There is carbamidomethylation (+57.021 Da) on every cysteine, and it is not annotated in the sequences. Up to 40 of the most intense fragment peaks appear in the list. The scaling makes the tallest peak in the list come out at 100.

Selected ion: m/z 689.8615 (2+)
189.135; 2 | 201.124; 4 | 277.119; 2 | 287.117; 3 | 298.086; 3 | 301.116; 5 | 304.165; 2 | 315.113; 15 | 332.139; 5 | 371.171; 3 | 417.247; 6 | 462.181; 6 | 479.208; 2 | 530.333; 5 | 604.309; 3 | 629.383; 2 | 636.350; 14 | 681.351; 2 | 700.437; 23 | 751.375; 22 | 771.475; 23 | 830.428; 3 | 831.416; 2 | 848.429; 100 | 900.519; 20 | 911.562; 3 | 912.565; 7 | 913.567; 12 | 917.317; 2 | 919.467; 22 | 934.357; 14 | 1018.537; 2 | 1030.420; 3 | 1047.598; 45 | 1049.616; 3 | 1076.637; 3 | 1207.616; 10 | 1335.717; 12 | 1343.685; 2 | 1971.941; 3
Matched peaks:
| m/z | ion |
|---|---|
| 304.165 | y2 |
| 417.247 | y3 |
| 530.333 | y4 |
| 700.437 | y6 |
| 681.351 | parent-NH3 2+ |
Proposed sequence: KCFENGLILER
Chance of being right: 0.90
Next best: none close
Mods: only the fixed ones | Formula: C60H99N17O18S | Monoisotopic mass: 1377.7075 Da | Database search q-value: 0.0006 | Neutral mass: 1377.708 Da

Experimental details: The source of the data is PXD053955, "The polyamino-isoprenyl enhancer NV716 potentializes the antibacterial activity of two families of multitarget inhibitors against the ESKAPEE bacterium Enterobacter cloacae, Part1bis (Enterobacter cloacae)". The sample comes from Enterobacter cloacae. Protein digestion was performed with trypsin. Acquisition instrument: Q Exactive Plus. Processing: isotope clusters collapsed and converted to charge 1; other peaks left as measured.